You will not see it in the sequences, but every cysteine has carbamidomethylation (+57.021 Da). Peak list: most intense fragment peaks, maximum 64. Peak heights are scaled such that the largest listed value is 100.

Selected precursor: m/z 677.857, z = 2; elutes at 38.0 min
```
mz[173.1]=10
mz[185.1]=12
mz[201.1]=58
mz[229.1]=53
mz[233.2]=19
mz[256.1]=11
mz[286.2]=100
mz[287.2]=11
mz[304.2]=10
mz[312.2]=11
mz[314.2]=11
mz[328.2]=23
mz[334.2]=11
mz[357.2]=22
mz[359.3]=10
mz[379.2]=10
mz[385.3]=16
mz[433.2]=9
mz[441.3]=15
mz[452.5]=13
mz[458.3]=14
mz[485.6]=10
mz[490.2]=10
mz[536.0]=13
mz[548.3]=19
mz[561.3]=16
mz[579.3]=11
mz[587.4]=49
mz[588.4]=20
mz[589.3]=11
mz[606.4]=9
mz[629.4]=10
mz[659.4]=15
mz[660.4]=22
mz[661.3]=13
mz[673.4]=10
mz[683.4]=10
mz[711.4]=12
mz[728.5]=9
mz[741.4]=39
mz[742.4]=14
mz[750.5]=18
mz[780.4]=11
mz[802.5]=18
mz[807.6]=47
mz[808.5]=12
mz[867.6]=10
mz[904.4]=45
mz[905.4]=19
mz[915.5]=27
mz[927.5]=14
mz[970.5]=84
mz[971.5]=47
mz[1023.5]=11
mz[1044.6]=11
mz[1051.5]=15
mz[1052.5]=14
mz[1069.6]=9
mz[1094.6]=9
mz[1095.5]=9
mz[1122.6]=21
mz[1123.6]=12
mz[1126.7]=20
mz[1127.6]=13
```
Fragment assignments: y_3 359.3 | y_4 490.2 | y_5 587.4 | y_6 750.5 | y_7 807.6 | y_8 970.5 | y_9 1069.6 | y_10 1126.7 | b_2 229.1 | b_3 286.2 | b_4 385.3 | b_5 548.3 | a_2 201.1 | a_4 357.2 | y_5 iso1 588.4 | y_7 iso1 808.5 | y_8 iso1 971.5 | y_10 iso1 1127.6
What it could be:
1. DLGVYGYPMVIK [near certain, 99%]
Modifications: none
Explained intensity: 48%
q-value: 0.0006
Residues whose order the peaks leave open: D1-L2, V10-K12

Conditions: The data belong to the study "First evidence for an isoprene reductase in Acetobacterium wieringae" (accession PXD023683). Recorded for this sample: organism: enrichment culture (Acetobacterium wieringae and Comamonas sp.); material: cells; medium: H2/bicarbonate minimal medium; treatment: isoprene; time: 10 days. The protease used was trypsin. How were the spectra acquired? On Orbitrap Fusion Lumos, using HCD. Fragments were measured at unit resolution, so match them within 0.5 m/z.